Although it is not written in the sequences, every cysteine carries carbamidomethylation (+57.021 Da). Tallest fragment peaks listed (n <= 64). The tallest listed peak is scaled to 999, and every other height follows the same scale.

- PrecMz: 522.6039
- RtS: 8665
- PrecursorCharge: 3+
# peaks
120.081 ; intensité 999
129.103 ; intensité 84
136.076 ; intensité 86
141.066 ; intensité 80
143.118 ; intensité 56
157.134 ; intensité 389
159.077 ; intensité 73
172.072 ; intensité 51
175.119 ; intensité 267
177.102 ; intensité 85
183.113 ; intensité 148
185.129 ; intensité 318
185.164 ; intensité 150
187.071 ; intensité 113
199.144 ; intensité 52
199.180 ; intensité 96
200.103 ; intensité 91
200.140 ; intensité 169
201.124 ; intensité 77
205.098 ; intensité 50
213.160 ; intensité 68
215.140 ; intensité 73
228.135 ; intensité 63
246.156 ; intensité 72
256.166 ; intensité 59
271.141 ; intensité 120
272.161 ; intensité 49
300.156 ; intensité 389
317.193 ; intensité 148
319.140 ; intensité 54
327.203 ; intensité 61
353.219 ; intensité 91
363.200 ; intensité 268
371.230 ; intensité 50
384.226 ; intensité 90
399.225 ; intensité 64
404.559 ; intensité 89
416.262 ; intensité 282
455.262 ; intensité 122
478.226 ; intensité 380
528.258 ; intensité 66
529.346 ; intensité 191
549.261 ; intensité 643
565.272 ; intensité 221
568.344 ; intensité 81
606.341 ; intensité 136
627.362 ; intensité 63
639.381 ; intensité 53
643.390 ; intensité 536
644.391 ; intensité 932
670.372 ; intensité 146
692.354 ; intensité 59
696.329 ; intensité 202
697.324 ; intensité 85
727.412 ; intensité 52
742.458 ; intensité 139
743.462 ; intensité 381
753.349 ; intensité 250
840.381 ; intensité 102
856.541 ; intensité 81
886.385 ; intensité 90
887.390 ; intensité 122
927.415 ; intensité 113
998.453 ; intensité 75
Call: ALAQALASSGFADTSR
Confidence in the match: 99%
Runners-up: none found
Modifications: none | Formula: C66H108N20O24 | Monoisotopic mass: 1564.7845 Da | Bonds covered: 13 of 15 | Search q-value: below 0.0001 | Neutral mass: 1564.790 Da | Residues the ladder does not order: A1-L2, T14-S15
Interpreted peaks:
mz,ion
120.081,imm F
549.261,y5
157.134,a2
478.226,y4
185.129,b2
363.200,y3
175.119,y1
753.349,y7
696.329,y6
455.262,b5
271.141,int. AQA
927.415,y9
840.381,y8
200.103,int. AQ
384.226,b4
177.102,int. GF-CO
568.344,b6
141.066,int. AS-H2O
998.453,y10
159.077,int. AS
256.166,b3
639.381,b7
205.098,int. GF
272.161,int. LAS
Probable co-eluting peptide: ADLVNLVAAR (2+), giving b2 187.071, y2 246.156, b3 300.156, y3 317.193, b4 399.225, y4 416.262, y5 529.346, y6 643.390, y7 742.458

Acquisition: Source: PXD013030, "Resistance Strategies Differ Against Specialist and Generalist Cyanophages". Digest: trypsin. How were the spectra acquired? On Q Exactive, using HCD.